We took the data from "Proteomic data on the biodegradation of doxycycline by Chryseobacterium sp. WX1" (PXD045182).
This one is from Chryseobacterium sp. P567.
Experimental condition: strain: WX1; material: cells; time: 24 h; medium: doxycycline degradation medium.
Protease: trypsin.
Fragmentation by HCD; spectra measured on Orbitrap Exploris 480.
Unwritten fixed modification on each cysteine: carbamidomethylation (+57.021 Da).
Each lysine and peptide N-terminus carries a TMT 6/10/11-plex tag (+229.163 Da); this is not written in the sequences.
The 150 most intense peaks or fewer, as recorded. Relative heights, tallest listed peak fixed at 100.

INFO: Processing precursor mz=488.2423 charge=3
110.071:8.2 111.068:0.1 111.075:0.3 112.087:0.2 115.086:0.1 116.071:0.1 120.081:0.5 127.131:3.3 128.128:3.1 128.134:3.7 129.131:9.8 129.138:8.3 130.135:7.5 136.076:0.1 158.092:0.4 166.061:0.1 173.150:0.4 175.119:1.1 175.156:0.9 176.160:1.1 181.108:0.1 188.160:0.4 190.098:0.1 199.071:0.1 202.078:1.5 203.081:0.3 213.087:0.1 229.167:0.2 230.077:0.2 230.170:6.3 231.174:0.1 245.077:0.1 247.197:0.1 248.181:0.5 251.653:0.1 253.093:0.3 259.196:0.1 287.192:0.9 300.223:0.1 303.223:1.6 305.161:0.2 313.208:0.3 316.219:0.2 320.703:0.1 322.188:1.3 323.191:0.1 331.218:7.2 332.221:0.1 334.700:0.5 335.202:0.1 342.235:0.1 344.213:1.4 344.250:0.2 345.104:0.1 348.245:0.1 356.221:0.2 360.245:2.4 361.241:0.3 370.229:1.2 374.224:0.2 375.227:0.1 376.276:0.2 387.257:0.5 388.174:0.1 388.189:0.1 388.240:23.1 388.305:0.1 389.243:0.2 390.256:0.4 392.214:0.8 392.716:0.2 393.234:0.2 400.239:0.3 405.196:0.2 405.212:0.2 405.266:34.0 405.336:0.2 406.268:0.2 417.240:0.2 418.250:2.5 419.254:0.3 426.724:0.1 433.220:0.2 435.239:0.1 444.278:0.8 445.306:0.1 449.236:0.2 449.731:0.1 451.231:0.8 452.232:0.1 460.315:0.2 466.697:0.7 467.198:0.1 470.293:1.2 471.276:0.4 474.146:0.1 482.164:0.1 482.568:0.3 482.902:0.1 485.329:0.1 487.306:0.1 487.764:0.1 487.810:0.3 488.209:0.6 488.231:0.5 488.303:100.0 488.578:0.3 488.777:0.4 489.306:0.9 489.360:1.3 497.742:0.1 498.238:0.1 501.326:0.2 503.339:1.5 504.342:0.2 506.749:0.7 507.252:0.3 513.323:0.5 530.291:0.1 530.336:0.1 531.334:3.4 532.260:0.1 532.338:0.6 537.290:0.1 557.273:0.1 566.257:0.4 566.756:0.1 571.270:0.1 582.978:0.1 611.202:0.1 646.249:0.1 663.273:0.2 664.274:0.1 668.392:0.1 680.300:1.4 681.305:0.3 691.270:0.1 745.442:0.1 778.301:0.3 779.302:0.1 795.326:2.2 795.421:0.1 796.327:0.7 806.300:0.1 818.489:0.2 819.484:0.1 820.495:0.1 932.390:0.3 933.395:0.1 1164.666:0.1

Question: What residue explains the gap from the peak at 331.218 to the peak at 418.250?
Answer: The spacing comes out at 87.032. That corresponds to serine (S), residue mass 87.032.

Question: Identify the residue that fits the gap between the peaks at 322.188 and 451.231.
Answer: The step is 129.043; glutamate (E) has residue mass 129.043 and matches it.

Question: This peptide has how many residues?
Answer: 10 residues long.

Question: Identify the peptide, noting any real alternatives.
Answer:
  TSLHDNDEFR (confidence 99%)

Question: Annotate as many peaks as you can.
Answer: 110.071 (imm. H); 111.075 (imm. H isotope); 112.087 (imm. R-NH3); 120.081 (imm. F); 127.131 (reporter ion); 128.128 (reporter ion); 128.134 (reporter ion); 129.131 (reporter ion); 129.138 (reporter ion); 130.135 (reporter ion); 158.092 (y1-NH3); 175.119 (y1); 230.170 (whole tag); 231.174 (whole tag isotope); 303.223 (a1); 305.161 (y2-NH3); 322.188 (y2); 323.191 (y2 isotope); 331.218 (b1); 332.221 (b1 isotope); 334.700 (b4 2+); 335.202 (b4 2+ isotope); 345.104 (int DND); 390.256 (a2); 392.214 (b5 2+); 392.716 (b5 2+ isotope); 400.239 (b2-H2O); 418.250 (b2); 419.254 (b2 isotope); 433.220 (y3-H2O); 449.236 (b6 2+); 451.231 (y3); 452.232 (y3 isotope); 466.697 (y7 2+); 467.198 (y7 2+ isotope); 474.146 (int DNDE); 482.164 (int HDND); 482.568 (p-NH3 3+); 482.902 (p-NH3 3+ isotope); 497.742 (b7-H2O 2+); 498.238 (b7-NH3 2+); 503.339 (a3); 504.342 (a3 isotope); 506.749 (b7 2+); 507.252 (b7 2+ isotope); 513.323 (b3-H2O); 531.334 (b3); 532.338 (b3 isotope); 566.257 (y4); 571.270 (b8 2+); 663.273 (y5-NH3); 664.274 (y5-NH3 isotope); 668.392 (b4); 680.300 (y5); 681.305 (y5 isotope); 778.301 (y6-NH3); 779.302 (y6-NH3 isotope); 795.326 (y6); 796.327 (y6 isotope); 932.390 (y7); 933.395 (y7 isotope)

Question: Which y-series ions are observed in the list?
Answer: y1, y2, y3, y4, y5, y6 and y7.

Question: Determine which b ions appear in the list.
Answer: b1, b2, b3, b4, b5, b6, b7 and b8.

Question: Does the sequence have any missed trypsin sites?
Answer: No, none.

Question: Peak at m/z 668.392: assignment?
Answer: At m/z 668.392: b4, corresponding to the first 4 residues (TSLH), charge 1+.